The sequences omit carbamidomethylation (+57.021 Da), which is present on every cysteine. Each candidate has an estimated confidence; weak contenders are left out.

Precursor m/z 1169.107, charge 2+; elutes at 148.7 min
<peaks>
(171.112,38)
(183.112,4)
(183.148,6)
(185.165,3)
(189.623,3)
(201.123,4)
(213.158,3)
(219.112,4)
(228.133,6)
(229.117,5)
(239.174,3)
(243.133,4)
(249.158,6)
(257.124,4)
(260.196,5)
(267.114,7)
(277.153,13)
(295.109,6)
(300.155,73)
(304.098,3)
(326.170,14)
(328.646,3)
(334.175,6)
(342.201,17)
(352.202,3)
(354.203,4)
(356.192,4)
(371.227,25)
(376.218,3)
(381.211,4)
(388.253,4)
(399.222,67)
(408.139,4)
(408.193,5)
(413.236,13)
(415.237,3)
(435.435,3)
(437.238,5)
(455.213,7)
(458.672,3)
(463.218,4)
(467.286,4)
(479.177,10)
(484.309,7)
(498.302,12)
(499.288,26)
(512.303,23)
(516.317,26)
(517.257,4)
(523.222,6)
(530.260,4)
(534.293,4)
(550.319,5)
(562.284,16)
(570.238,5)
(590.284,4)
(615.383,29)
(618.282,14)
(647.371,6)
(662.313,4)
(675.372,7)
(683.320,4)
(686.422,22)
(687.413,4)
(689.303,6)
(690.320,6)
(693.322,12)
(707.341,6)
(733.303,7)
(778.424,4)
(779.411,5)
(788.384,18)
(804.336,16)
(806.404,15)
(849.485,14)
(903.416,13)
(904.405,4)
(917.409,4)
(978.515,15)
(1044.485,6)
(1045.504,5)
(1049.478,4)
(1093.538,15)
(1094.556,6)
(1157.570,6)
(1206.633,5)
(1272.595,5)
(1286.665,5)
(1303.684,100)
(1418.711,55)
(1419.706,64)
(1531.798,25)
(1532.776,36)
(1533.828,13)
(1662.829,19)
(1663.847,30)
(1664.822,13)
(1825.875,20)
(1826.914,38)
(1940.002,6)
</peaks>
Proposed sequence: GLEVIYMIDPIDEYAVQQLK
P(correct): 99%
Modifications: none
Intensity explained: 68%
Backbone bonds with an ion: 17 of 19
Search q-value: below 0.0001
Source protein: HSP90A (MEDL_57432, A0A8S3UNI6)
Position in protein: 764-783
Protein's organism: Mytilus edulis
Residues whose order the peaks leave open: G1-L2, L19-K20
Fragment matches:
  1303.684 y(11)
  300.155 b(3)
  399.222 b(4)
  1419.706 y(12) isotope
  1418.711 y(12)
  171.112 b(2)
  615.383 y(5)
  516.317 y(4)
  499.288 y(4)-17
  371.227 y(3)-17
  1531.798 y(13)
  512.303 b(5)
  686.422 y(6)
  1825.875 y(15)
  1662.829 y(14)
  342.201 LEV internal
  978.515 y(8)
  806.404 b(7)
  1093.538 y(9)
  326.170 IDP internal
  849.485 y(7)
  277.153 IY internal
  498.302 y(4)-18
  479.177 DEYA internal
  484.309 a(5)
  675.372 b(6)
  267.114 YM-28 internal
  455.213 PIDE internal
  523.222 YMID internal
  228.133 VQ internal
  647.371 a(6)
  334.175 YAV internal
  249.158 IY-28 internal
  295.109 YM internal
  260.196 y(2)
  229.117 EV internal
  408.193 IYM internal
  1286.665 y(11)-17
  1206.633 y(10)
  201.123 EV-28 internal
  388.253 y(3)
  408.139 DEY internal
  381.211 b(4)-18
  356.192 VQQ internal
  257.124 QQ internal
  463.218 EYAV internal
  243.133 LE internal
  213.158 VI internal
  185.165 VI-28 internal

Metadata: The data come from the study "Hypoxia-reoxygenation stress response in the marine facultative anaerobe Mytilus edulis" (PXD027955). The analysed material came from Mytilus edulis. Sample conditions: material: digestive gland mitochondria; extract: phosphoprotein enrichment; treatment: hypoxia-reoxygenation (10 min anoxia, 15 min reoxygenation). Cleavage enzyme: trypsin. The peptides were measured on Q Exactive.